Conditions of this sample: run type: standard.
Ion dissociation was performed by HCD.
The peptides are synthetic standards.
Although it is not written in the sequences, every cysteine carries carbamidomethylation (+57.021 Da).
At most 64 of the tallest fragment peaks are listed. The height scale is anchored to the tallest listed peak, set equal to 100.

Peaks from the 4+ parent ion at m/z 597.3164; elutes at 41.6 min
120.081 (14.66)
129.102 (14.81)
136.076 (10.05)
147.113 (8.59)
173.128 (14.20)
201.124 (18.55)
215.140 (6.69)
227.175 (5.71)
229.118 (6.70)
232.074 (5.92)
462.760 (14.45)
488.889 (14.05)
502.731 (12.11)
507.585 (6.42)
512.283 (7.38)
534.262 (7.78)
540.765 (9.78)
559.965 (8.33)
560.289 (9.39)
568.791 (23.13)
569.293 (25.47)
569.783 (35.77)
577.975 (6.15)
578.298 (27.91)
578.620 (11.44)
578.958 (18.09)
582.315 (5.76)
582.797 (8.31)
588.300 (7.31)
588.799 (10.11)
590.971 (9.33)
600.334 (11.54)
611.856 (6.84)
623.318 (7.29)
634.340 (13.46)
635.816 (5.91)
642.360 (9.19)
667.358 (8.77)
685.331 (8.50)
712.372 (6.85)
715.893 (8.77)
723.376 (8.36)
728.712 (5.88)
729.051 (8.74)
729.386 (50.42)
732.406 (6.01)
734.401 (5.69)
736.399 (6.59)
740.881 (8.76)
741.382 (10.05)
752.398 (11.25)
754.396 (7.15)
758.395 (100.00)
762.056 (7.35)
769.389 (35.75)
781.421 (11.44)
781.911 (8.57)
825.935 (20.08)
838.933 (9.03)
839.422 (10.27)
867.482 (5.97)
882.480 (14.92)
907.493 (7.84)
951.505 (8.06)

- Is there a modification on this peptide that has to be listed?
  No, none.

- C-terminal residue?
  The residue is arginine (R).

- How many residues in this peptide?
  The peptide has 20 residues.

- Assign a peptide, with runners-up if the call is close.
  LSGEVHLLGPLDYEQQRLYR (0.99)

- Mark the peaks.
    136.076 Imm-Y
  173.128 a2
  201.124 b2
  227.175 int(LL)
  229.118 int(EV)
  569.293 y8-H2O++
  569.783 y8-NH3++
  578.298 y8++
  623.318 b6
  634.340 y15+++
  635.816 y9++
  667.358 y16+++
  729.386 y18+++
  736.399 b7
  740.881 y11++
  741.382 y11++ iso1
  758.395 y19+++
  769.389 y12++
  825.935 y13++
  882.480 y14++

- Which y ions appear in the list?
  y8, y9, y11, y12, y13, y14, y15, y16, y18 and y19.

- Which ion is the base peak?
  m/z 758.395 is identified as y19+++, representing the last 19 residues (SGEVHLLGPLDYEQQRLYR), charge 3+.

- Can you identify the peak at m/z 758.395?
  That peak, m/z 758.395, is y19+++: the last 19 residues (SGEVHLLGPLDYEQQRLYR), charge 3+.

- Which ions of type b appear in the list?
  b2, b6 and b7.